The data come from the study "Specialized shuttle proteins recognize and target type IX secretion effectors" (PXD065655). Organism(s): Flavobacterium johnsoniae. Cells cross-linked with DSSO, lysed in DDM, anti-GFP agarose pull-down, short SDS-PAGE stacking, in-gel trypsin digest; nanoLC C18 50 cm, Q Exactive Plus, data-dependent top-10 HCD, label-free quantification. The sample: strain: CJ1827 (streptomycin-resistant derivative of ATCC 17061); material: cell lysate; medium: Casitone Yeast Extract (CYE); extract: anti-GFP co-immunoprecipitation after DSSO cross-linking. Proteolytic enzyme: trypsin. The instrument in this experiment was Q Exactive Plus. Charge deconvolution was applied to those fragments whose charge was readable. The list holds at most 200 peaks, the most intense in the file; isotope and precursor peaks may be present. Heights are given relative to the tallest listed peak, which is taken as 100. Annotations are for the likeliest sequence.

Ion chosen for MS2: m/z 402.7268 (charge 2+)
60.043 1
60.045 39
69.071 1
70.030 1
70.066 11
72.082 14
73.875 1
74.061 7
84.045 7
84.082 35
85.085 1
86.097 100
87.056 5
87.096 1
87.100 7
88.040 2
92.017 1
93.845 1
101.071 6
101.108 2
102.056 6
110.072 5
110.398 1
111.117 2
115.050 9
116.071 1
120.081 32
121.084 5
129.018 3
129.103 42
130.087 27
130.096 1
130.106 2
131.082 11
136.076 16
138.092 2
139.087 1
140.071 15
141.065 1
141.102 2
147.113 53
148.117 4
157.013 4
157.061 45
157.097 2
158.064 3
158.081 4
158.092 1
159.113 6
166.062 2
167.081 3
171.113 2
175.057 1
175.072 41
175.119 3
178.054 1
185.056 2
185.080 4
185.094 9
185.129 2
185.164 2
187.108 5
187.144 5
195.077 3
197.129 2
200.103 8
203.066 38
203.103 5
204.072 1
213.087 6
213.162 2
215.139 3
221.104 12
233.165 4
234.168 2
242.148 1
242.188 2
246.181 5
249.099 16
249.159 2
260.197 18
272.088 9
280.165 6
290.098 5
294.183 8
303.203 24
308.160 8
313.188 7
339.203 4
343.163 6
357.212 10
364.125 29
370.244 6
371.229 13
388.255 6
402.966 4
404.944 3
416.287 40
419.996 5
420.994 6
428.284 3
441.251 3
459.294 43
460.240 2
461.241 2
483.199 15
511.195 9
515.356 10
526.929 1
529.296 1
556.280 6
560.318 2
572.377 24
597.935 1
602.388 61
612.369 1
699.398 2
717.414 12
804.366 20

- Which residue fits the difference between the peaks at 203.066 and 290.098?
  Delta = 87.032; match: serine (S) (residue mass 87.032).

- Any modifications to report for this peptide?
  No modification to report.

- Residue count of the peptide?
  It has 8 residues.

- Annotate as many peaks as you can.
  y1 +K 147.113
y2 +V 246.181
y3 +G 303.203
y4 +L 416.287
y5 +V 515.356
y6 +S 602.388
y7 +D 717.414
b2 +SD 203.066
b3 +S 290.098
y1-H2O 129.103
y1-NH3 130.087
y7-H2O 699.398
b2-H2O 185.056
b3-H2O 272.088
a1 60.045
a2 175.072
int(GV) 157.097
int(SV-CO) 159.113
int(LG) 171.113
int(VL-CO) 185.164
int(SV) 187.108
int(VL) 213.162
int(SVLG) 357.212
immonium V 72.082
immonium K-NH3 84.082
immonium L/I 86.097
immonium D 88.040
immonium K 101.108
immonium K-NH3 isotope 85.085
immonium L/I isotope 87.100
y1-H2O isotope 130.106
y1 isotope 148.117
b2 isotope 204.072

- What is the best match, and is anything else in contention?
  SDSVLGVK
ID confidence: 99%

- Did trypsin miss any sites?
  It has none.

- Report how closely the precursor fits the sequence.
  Calculated m/z: 402.7267; error: +0.2 ppm.

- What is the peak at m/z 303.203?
  That's y3 at m/z 303.203, in other words the last 3 residues (GVK), charge 1+.